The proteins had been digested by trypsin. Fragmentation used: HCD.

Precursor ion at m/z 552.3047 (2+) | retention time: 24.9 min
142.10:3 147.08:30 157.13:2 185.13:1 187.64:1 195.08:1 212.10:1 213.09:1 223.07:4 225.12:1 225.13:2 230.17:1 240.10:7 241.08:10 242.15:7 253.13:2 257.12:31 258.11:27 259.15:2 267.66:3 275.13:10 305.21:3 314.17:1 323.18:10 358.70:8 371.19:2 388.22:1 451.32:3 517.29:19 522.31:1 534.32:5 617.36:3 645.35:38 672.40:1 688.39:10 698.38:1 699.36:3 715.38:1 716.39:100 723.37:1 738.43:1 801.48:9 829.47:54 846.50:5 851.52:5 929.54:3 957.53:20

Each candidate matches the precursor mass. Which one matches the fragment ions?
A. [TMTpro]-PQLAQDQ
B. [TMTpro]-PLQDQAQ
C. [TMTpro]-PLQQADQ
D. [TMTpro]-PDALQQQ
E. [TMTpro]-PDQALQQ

[TMTpro]-PDQALQQ, candidate E. The b and y ions that match come to 2 for A, 2 for B, 2 for C, 5 for D and 8 for E.

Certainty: near certain
Assigned peaks:
* 147.08 = y1 +Q
* 275.13 = y2 +Q
* 388.22 = y3 +L
* 517.29 = b2 +[TMTpro]-PD
* 645.35 = b3 +Q
* 716.39 = b4 +A
* 829.47 = b5 +L
* 957.53 = b6 +Q
* 257.12 = y2-18
* 258.11 = y2-17
* 371.19 = y3-17
* 698.38 = b4-18
* 699.36 = b4-17
* 617.36 = a3
* 688.39 = a4
* 801.48 = a5
* 929.54 = a6
* 157.13 = internal-AL-28
* 185.13 = internal-AL
* 242.15 = internal-LQ
* 305.21 = intact tag